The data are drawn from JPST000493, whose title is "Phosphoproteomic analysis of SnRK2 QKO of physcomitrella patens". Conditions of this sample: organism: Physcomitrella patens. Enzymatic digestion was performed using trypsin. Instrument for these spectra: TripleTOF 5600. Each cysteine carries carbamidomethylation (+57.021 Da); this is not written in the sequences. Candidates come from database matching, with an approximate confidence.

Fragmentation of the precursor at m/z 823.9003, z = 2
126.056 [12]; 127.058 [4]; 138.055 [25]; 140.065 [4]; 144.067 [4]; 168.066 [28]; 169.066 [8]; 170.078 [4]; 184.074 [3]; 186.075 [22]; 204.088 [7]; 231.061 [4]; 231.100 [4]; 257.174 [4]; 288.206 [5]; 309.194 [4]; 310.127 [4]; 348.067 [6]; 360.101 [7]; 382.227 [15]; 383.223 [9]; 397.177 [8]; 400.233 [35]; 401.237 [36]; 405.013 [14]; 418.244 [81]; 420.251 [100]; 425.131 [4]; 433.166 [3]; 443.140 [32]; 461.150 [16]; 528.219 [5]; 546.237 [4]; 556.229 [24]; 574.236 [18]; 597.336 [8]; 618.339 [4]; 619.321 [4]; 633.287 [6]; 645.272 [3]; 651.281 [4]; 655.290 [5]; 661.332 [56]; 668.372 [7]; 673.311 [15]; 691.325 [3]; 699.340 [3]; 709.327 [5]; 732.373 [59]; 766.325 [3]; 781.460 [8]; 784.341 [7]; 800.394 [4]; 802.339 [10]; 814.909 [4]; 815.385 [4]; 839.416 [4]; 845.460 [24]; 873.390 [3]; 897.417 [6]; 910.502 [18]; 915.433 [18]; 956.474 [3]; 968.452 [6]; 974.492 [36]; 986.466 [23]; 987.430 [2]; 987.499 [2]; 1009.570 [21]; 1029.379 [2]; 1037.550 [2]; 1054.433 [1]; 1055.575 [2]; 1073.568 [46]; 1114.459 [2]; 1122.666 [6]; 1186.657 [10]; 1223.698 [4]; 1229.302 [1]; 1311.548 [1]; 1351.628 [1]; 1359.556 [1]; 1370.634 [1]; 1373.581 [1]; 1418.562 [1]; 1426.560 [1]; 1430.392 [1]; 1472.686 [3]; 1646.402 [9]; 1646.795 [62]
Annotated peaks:
231.061,b2
288.206,y2
360.101,b3
443.140,b4-18
461.150,b4
556.229,b5-18
574.236,b5
597.336,y5-64
655.290,b6-18
661.332,y5
668.372,y6-64
673.311,b6
732.373,y6
781.460,y7-64
784.341,b7-18
802.339,b7
814.909,precursor-18^2
815.385,precursor-17^2
845.460,y7
897.417,b8-18
910.502,y8-64
915.433,b8
956.474,y8-18
968.452,b9-18
974.492,y8
986.466,b9
1009.570,y9-64
1055.575,y9-18
1073.568,y9
1186.657,y10
1223.698,y11-64
1472.686,b13
1646.795,precursor
Possible peptides:
- DDETIVEIAPM(+15.99)EIR: 99%
Calculated monoisotopic mass: 1645.7869 Da | Precursor mass error: -0.5 ppm | Matched intensity: 51% | Backbone bonds with an ion: 10 of 13 | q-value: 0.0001